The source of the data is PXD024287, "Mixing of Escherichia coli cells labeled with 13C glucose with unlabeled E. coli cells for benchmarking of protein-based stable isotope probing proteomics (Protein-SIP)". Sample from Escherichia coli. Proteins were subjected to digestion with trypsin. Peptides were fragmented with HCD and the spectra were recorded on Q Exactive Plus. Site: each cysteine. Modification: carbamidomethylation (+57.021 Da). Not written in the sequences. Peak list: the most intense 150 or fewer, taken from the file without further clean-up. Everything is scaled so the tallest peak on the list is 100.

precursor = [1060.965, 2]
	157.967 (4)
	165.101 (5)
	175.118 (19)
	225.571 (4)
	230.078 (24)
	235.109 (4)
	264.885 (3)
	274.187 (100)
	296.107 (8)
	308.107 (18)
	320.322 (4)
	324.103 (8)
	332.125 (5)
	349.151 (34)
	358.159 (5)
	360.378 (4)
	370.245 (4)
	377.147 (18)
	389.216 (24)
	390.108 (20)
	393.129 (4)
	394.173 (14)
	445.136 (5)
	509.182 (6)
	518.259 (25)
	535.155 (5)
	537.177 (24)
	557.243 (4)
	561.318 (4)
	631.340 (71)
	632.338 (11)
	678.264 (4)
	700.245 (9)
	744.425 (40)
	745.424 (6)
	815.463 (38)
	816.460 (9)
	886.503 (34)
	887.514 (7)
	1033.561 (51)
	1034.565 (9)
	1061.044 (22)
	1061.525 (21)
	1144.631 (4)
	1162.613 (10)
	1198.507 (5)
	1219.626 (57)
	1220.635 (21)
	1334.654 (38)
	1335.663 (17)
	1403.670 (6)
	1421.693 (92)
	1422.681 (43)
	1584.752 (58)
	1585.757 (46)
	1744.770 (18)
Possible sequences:
1. GGDFCYSDGEFAAILEDVR (confident, 99%)
PTMs: only the fixed ones
Formula: C92H133N23O33S
Monoisotopic mass: 2119.9157 Da
Matched intensity: 83%
Bonds covered: 16 of 18
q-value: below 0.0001
Protein match: PF03932 family protein CutC (cutC, Q8XCH4)
Residues: 62-80
Species: Escherichia coli
Marked peaks: y1 (175.118), b3 (230.078), y2 (274.187), int. CY-CO (296.107), int. FC (308.107), int. CY (324.103), a4 (349.151), int. LED (358.159), b4 (377.147), y3 (389.216), a5 (509.182), y4 (518.259), b5 (537.177), y5 (631.340), y5+i (632.338), b6 (700.245), y6 (744.425), y6+i (745.424), y7 (815.463), y7+i (816.460), y8 (886.503), y8+i (887.514), y9 (1033.561), y9+i (1034.565), y10 (1162.613), y11 (1219.626), y11+i (1220.635), y12 (1334.654), y12+i (1335.663), y13-H2O (1403.670), y13 (1421.693), y14 (1584.752), y14+i (1585.757), y15 (1744.770)